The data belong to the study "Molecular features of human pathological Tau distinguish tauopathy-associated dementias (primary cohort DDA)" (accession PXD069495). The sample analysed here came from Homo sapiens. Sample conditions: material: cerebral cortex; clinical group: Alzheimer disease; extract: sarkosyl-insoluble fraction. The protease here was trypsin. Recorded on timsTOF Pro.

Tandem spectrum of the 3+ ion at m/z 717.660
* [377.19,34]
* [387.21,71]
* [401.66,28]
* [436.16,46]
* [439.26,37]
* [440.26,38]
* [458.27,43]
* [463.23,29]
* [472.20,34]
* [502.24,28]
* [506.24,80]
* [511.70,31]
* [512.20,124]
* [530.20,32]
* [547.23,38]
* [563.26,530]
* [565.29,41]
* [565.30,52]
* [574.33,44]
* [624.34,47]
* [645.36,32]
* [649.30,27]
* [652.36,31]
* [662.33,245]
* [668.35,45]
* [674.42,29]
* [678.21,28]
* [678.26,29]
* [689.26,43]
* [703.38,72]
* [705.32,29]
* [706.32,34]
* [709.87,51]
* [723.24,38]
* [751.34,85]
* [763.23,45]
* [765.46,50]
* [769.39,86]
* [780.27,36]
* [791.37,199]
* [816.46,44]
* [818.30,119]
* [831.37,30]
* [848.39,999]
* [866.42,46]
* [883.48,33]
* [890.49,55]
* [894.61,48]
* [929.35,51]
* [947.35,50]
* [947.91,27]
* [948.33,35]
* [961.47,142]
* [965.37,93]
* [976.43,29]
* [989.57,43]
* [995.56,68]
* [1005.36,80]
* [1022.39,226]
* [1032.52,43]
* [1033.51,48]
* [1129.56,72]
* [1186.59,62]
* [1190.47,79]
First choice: ELGDDC[+71.0371]NFGPALGEVGEAMR - almost certain, 99%
Mods: propionamide on C6
Molecular formula: C89H139N25O33S2
Monoisotopic mass: 2149.9409 Da
Explained intensity: 66%
Bond coverage: 12 of 19
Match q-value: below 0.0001
Species: Homo sapiens
Neutral mass: 2149.958 Da
Order taken from the database: E1-D5, C6-N7, A18-R20
Peaks accounted for: 377.19 [y3 +AMR], 506.24 [y4 +E], 563.26 [y5 +G], 662.33 [y6 +V], 791.37 [y7 +E], 848.39 [y8 +G], 961.47 [y9 +L], 1032.52 [y10 +A], 1129.56 [y11 +P], 565.29 [y11++], 1186.59 [y12 +G], 530.20 [b5], 818.30 [b7 +C[+71.0371]N], 965.37 [b8 +F], 1022.39 [b9 +G], 1190.47 [b11 +PA], 831.37 [y8-NH3], 512.20 [b5-H2O], 947.35 [b8-H2O], 948.33 [b8-NH3], 1005.36 [b9-NH3], 436.16 [C[+71.0371]NF internal], 1033.51 [y10 13C]